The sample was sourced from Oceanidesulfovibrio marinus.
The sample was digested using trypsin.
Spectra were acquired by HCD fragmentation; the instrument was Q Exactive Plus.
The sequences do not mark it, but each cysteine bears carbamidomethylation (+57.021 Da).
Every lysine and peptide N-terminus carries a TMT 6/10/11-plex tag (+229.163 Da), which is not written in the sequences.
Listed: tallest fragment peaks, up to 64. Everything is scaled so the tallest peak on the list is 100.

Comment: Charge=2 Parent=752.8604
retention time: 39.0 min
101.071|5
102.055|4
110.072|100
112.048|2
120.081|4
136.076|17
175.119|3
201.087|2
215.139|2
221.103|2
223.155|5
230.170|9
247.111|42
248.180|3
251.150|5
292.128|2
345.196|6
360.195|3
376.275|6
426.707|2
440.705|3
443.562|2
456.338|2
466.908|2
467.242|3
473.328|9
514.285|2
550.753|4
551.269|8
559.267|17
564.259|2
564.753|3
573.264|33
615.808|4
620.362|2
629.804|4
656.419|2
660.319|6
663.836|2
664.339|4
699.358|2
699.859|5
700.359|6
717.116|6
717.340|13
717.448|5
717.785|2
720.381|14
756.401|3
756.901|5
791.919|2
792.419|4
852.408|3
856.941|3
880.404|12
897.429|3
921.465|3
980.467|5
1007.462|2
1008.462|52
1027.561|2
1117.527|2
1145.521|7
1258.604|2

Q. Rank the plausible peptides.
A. DWEGYQHLPM [99%]

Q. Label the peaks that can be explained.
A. 101.071 [imm. Q]; 102.055 [imm. E]; 110.072 [imm. H]; 136.076 [imm. Y]; 223.155 [HL-CO internal]; 230.170 [whole tag]; 247.111 [y2]; 251.150 [HL internal]; 292.128 [YQ internal]; 345.196 [b1]; 360.195 [y3]; 564.259 [b7-H2O^2]; 564.753 [b7-NH3^2]; 573.264 [b7^2]; 629.804 [b8^2]; 660.319 [b3]; 717.340 [b4]; 852.408 [a5]; 880.404 [b5]; 980.467 [a6]; 1008.462 [b6]; 1117.527 [a7]; 1145.521 [b7]; 1258.604 [b8]

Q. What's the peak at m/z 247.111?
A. For m/z 247.111, the assignment is y2: the last 2 residues (PM), charge 1+.